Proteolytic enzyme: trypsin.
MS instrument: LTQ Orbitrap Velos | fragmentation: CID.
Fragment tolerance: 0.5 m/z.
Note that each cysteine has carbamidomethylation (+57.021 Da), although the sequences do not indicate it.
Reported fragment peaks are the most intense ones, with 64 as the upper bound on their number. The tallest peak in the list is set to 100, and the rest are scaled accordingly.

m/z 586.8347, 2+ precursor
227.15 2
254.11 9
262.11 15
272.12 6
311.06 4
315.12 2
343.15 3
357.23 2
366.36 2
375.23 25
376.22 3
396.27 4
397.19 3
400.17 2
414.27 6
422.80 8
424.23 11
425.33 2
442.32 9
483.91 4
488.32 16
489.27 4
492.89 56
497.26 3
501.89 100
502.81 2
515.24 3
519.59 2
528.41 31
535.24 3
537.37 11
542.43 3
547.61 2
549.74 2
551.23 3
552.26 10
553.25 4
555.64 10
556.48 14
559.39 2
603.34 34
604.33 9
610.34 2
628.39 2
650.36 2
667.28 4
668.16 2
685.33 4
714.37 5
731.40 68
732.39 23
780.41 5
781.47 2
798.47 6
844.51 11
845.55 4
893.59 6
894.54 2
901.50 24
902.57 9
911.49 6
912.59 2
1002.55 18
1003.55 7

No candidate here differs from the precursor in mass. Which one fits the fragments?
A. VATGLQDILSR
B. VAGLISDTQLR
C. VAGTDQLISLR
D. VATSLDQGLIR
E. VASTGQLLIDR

A (VATGLQDILSR).

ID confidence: 99%
Peak assignments:
m/z 262.11: y2
m/z 375.23: y3
m/z 488.32: y4
m/z 603.34: y5
m/z 731.40: y6
m/z 366.36: y6++
m/z 844.51: y7
m/z 422.80: y7++
m/z 901.50: y8
m/z 1002.55: y9
m/z 501.89: y9++
m/z 537.37: y10++
m/z 272.12: b3
m/z 442.32: b5
m/z 685.33: b7
m/z 798.47: b8
m/z 911.49: b9
m/z 714.37: y6-NH3
m/z 492.89: y9-H2O++
m/z 528.41: y10-H2O++
m/z 254.11: b3-H2O
m/z 424.23: b5-H2O
m/z 552.26: b6-H2O
m/z 667.28: b7-H2O
m/z 780.41: b8-H2O
m/z 893.59: b9-H2O
m/z 376.22: y3 isotope
m/z 425.33: b5-H2O isotope
m/z 489.27: y4 isotope
m/z 604.33: y5 isotope
m/z 668.16: b7-H2O isotope
m/z 732.39: y6 isotope
m/z 845.55: y7 isotope
m/z 902.57: y8 isotope
m/z 912.59: b9 isotope
m/z 1003.55: y9 isotope